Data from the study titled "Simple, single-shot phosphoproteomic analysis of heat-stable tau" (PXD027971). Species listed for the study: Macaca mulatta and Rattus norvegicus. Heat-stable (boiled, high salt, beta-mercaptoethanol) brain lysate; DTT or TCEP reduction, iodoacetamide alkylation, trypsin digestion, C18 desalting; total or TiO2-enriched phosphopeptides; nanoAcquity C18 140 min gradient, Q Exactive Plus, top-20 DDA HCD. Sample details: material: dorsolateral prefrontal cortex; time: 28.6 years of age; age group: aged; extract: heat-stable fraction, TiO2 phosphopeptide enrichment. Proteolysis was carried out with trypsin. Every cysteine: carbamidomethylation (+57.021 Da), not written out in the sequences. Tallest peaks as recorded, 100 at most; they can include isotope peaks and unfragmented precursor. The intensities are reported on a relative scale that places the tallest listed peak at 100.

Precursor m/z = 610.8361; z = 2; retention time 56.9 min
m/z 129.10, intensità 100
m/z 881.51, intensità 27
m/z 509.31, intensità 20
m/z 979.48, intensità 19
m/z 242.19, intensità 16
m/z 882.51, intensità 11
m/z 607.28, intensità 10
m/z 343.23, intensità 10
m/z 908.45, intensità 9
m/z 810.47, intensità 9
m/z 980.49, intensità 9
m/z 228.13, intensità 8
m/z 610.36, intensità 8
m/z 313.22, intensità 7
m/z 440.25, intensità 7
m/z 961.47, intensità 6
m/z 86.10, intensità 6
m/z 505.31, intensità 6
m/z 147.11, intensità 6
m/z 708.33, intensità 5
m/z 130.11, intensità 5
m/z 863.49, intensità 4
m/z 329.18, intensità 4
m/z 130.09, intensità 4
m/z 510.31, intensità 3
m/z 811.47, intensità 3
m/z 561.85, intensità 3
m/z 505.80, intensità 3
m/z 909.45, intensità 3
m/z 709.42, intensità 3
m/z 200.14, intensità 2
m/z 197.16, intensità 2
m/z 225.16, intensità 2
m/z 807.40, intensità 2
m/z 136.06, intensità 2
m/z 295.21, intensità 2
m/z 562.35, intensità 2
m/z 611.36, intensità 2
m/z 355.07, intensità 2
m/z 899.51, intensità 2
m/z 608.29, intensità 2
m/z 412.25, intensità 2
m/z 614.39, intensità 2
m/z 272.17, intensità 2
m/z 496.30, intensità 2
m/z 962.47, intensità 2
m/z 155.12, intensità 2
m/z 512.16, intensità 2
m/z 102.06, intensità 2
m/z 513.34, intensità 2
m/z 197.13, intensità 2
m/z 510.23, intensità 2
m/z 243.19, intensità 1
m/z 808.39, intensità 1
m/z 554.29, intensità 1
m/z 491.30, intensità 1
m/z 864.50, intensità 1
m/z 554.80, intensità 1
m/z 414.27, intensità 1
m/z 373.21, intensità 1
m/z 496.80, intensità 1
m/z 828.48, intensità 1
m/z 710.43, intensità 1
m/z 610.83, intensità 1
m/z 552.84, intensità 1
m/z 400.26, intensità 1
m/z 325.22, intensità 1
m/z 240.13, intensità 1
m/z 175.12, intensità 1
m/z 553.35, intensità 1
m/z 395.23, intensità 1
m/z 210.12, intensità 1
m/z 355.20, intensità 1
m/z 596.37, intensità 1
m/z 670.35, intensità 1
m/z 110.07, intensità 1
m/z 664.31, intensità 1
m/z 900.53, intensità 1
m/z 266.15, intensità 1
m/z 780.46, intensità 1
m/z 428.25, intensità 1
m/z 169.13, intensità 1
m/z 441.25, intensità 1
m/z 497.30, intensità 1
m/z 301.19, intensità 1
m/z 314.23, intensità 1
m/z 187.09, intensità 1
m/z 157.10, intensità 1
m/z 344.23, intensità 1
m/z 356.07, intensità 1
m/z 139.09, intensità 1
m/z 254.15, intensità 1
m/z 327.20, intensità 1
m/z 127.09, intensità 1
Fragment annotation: 147.11 [y1 +K], 343.23 [y3 +PV], 510.23 [y4 +S[+79.9663]], 607.28 [y5 +P], 708.33 [y6 +T], 807.40 [y7 +V], 908.45 [y8 +T], 979.48 [y9 +A], 554.29 [y10²⁺ +K], 242.19 [b2 +LK], 313.22 [b3 +A], 414.27 [b4 +T], 513.34 [b5 +V], 614.39 [b6 +T], 129.10 [y1-H2O], 130.09 [y1-NH3], 325.22 [y3-H2O], 412.25 [y4-H3PO4], 509.31 [y5-H3PO4], 709.42 [y7-H3PO4], 810.47 [y8-H3PO4], 881.51 [y9-H3PO4], 961.47 [y9-H2O], 505.31 [y10-H3PO4²⁺], 225.16 [b2-NH3], 295.21 [b3-H2O], 596.37 [b6-H2O], 780.46 [b8-H3PO4], 561.85 [prec-H3PO4²⁺], 610.83 [prec²⁺], 169.13 [int(PV-CO)], 197.13 [int(PV)], 200.14 [int(KA)], 301.19 [int(KAT)], 373.21 [int(ATVT)], 400.26 [int(KATV)], 86.10 [imm L/I], 130.11 [y1-H2O iso1], 243.19 [b2 iso1], 314.23 [b3 iso1], 344.23 [y3 iso1], 505.80 [y10-H3PO4²⁺ iso1], 510.31 [y5-H3PO4 iso1], 554.80 [y10²⁺ iso1], 562.35 [prec-H3PO4²⁺ iso1], 608.29 [y5 iso1], 710.43 [y7-H3PO4 iso1], 808.39 [y7 iso1], 811.47 [y8-H3PO4 iso1], 882.51 [y9-H3PO4 iso1], 909.45 [y8 iso1], 962.47 [y9-H2O iso1], 980.49 [y9 iso1]
Interpretation: LKATVTPS[+79.9663]PVK
ID confidence: 0.99
Other candidates: none found
Mods: phosphorylation on S8 | Formula: C52H94N13O18P | Calculated monoisotopic mass: 1219.6577 Da | Mass error: -0.1 ppm | Intensity explained: 83% | Residues whose order the peaks leave open: P9-V10